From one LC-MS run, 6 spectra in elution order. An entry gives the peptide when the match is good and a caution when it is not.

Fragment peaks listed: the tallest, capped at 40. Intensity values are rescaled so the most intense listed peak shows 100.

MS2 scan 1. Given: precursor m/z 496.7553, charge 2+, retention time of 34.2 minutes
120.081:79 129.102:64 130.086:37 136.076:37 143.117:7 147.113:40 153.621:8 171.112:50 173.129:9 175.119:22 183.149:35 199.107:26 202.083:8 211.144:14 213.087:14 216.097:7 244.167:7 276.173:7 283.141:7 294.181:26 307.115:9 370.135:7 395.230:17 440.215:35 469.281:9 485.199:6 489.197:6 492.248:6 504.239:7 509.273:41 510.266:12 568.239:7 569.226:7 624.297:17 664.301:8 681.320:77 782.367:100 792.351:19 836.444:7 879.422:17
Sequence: IPTGN(deam)NTFK
Match confidence: 80%
Other contenders: IPTGNN(deam)TFK 15%
Observed mass: 991.496 Da
Annotated peaks for the leading candidate: 120.081 (Imm-F), 129.102 (y1-H2O), 130.086 (y1-NH3), 147.113 (y1), 171.112 (internal PT-CO), 183.149 (a2), 199.107 (internal PT), 211.144 (b2), 216.097 (internal NT), 276.173 (y2-H2O), 294.181 (y2), 395.230 (y3), 440.215 (y8(2+)), 485.199 (internal PTGN(deam)N), 492.248 (y4-NH3), 509.273 (y4), 624.297 (y5), 664.301 (y6-NH3), 681.320 (y6), 782.367 (y7), 879.422 (y8)

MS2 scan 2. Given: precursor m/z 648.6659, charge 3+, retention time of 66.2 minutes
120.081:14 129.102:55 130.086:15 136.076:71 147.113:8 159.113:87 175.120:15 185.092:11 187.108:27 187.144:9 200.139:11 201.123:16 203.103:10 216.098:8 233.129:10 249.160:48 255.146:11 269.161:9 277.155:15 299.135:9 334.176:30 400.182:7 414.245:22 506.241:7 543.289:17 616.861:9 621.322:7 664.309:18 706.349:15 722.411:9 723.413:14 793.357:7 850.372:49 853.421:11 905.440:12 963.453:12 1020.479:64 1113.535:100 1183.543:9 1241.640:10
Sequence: SVTTGGTVKPYFYEAAPR
Match confidence: 90%
Other contenders: -
Theoretical neutral mass: 1942.9789 Da; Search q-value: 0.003; Observed mass: 1942.976 Da; Peptide ends: one end was not made by the enzyme; Order not shown by the fragments: S1-V2, T3-V8, P10-Y11, A15-P17
Annotated peaks: 120.081 (Imm-F), 136.076 (Imm-Y), 159.113 (a2), 175.120 (y1), 185.092 (internal TT-H2O), 187.108 (b2), 201.123 (internal VT), 203.103 (internal TT), 216.098 (internal TGG), 255.146 (y2-NH3), 414.245 (y4), 543.289 (y5), 621.322 (y10(2+)), 706.349 (y6), 853.421 (y7), 1113.535 (y9), 1241.640 (y10)

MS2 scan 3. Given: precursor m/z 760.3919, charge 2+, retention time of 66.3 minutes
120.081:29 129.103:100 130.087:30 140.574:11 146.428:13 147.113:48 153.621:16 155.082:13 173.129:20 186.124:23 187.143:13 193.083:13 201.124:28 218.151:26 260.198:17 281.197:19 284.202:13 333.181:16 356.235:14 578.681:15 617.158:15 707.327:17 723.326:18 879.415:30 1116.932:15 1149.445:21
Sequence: GKLDNLGVNFEN(deam)AK
Match confidence: 85%
Other contenders: -
Theoretical neutral mass: 1518.7678 Da; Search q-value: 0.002; Observed mass: 1518.769 Da; Order not shown by the fragments: G1-K2, L3-L6, G7-V8, N9-E11
Annotated peaks: 120.081 (Imm-F), 129.103 (y1-H2O), 130.087 (y1-NH3), 147.113 (y1), 186.124 (b2), 201.124 (y2-NH3), 218.151 (y2), 281.197 (b3-H2O), 333.181 (y3), 723.326 (y6), 879.415 (y8)

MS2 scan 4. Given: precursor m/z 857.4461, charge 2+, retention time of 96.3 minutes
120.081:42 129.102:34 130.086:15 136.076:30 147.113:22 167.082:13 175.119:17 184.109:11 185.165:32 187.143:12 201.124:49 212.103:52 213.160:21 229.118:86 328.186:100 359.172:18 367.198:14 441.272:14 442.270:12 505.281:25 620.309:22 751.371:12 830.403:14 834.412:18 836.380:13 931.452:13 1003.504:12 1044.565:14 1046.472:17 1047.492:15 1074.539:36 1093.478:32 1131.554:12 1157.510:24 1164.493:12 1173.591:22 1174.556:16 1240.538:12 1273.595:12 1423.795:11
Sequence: DLVLVQN(deam)TTGGTFGYK
Match confidence: 90%
Other contenders: -
Theoretical neutral mass: 1712.8621 Da; Observed mass: 1712.878 Da; Order not shown by the fragments: D1-L2, V5-Q6, T9-F13, G14-Y15
Annotated peaks: 120.081 (Imm-F), 129.102 (y1-H2O), 130.086 (y1-NH3), 136.076 (Imm-Y), 147.113 (y1), 185.165 (internal LV-CO), 201.124 (a2), 213.160 (internal LV), 229.118 (b2), 328.186 (b3), 367.198 (y3), 441.272 (b4), 830.403 (y8), 931.452 (y9), 1046.472 (y10), 1157.510 (y11-NH3), 1273.595 (y12)

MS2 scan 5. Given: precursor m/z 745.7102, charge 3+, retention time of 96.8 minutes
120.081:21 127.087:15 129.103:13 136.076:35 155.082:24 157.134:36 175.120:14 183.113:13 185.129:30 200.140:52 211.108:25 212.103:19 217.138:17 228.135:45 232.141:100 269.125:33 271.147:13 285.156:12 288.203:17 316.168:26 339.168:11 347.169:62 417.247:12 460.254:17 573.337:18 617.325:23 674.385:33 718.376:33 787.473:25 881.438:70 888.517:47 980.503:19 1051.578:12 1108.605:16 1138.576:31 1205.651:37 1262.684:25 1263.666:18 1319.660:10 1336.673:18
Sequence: ALMISNPGNPTGTVYTAEELR via the M+1 peak
Match confidence: 98%
Other contenders: -
Theoretical neutral mass: 2233.1049 Da; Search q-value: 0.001; Observed mass: 2234.109 Da (M+1 peak); Order not shown by the fragments: A1-L2, I4-N9, P10-T11, G12-T13, A17-E18
Annotated peaks: 136.076 (Imm-Y), 157.134 (a2), 175.120 (y1), 185.129 (b2), 269.125 (internal NPG), 288.203 (y2), 316.168 (b3), 417.247 (y3), 617.325 (y5), 718.376 (y6), 881.438 (y7), 980.503 (y8), 1138.576 (y10), 1319.660 (y12-NH3), 1336.673 (y12)

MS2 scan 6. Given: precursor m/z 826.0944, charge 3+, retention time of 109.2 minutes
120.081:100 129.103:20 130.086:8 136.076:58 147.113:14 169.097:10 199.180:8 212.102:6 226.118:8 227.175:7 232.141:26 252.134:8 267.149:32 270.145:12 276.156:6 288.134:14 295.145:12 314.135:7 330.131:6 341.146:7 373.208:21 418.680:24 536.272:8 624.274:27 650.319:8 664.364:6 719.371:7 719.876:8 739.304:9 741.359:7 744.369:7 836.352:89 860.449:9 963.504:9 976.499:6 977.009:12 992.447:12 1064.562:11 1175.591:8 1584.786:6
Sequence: FFGTAPATVYENLTAIDKYPEK via the M+1 peak
Match confidence: 80%
Other contenders: FFGTAPATVYEN(deam)LTAIDKYPEK 5%
Observed mass: 2475.261 Da (M+1 peak)
Annotated peaks for the leading candidate: 120.081 (Imm-F), 129.103 (y1-H2O), 130.086 (y1-NH3), 136.076 (Imm-Y), 147.113 (y1), 169.097 (internal AP), 252.134 (internal TAP-H2O), 267.149 (a2), 270.145 (internal TAP), 276.156 (y2), 295.145 (b2), 373.208 (y3), 536.272 (y4), 664.364 (y5), 963.504 (y8), 976.499 (y17(2+)), 977.009 (y17(2+)+i), 1064.562 (y9)

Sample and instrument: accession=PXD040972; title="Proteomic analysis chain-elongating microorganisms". Cell pellets lysed by bead beating in TEAB/NaDOC/B-PER, TCA precipitation, reduction, alkylation, trypsin digestion, HLB SPE; nanoLC C18 (EASY-nLC 1200) with Q Exactive Plus Orbitrap, DDA top 10, label-free quantification. Conditions of this sample: organism: Clostridium kluyveri-dominated enrichment culture; material: cell pellet; medium: mineral medium. Enzymatic digestion was performed using trypsin. Fragmentation was carried out by HCD.